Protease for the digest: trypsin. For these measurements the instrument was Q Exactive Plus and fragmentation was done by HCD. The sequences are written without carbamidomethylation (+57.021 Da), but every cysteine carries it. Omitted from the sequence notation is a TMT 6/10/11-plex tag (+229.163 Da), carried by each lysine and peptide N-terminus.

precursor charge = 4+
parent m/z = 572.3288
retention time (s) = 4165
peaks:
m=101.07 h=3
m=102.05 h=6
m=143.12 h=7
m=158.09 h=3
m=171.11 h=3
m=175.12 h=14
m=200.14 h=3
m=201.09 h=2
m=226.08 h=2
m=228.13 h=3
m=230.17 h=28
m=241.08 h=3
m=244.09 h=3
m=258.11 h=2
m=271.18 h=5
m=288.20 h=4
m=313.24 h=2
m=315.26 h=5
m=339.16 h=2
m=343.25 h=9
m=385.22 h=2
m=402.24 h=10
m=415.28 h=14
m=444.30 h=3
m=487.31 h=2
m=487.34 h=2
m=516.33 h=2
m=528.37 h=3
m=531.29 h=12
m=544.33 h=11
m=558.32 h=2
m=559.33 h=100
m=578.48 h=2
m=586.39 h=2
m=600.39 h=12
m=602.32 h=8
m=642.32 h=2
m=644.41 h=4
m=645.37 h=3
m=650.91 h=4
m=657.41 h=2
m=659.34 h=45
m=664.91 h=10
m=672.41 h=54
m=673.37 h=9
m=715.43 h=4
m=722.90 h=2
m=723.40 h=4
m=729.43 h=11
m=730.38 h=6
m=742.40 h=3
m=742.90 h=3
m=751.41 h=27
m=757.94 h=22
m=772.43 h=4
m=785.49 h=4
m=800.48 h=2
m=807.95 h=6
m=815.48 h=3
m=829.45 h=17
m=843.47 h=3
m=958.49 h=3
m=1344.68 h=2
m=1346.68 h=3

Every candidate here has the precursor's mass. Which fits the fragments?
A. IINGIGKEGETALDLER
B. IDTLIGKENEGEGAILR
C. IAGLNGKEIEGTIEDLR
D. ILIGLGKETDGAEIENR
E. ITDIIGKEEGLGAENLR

ITDIIGKEEGLGAENLR, option E. b and y ions matched: 2 for A, 12 for B, 3 for C, 3 for D and 21 for E.

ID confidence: 0.99
Marked peaks:
* 102.05 = E immonium
* 143.12 = internal IG-CO
* 158.09 = y1-NH3
* 171.11 = internal IG
* 175.12 = y1
* 200.14 = internal NL-CO
* 201.09 = internal AE
* 226.08 = internal EN-H2O
* 228.13 = internal NL
* 230.17 = intact tag
* 244.09 = internal EN
* 258.11 = internal GAE
* 271.18 = y2-NH3
* 288.20 = y2
* 315.26 = a1
* 343.25 = b1
* 385.22 = y3-NH3
* 402.24 = y3
* 415.28 = internal GK
* 444.30 = b2
* 487.31 = internal KE
* 528.37 = internal IGK
* 531.29 = y4
* 544.33 = internal GKE
* 559.33 = b3
* 600.39 = b7²⁺
* 602.32 = y5
* 642.32 = y6-NH3
* 644.41 = a4
* 657.41 = internal IGKE
* 659.34 = y6
* 664.91 = b8²⁺
* 672.41 = b4
* 673.37 = internal GKEE
* 722.90 = y11²⁺
* 723.40 = y11²⁺+i
* 729.43 = b9²⁺
* 742.40 = y12-H2O²⁺
* 742.90 = y12-NH3²⁺
* 751.41 = y12²⁺
* 757.94 = b10²⁺
* 772.43 = y7
* 785.49 = b5
* 807.95 = y13²⁺
* 829.45 = y8
* 958.49 = y9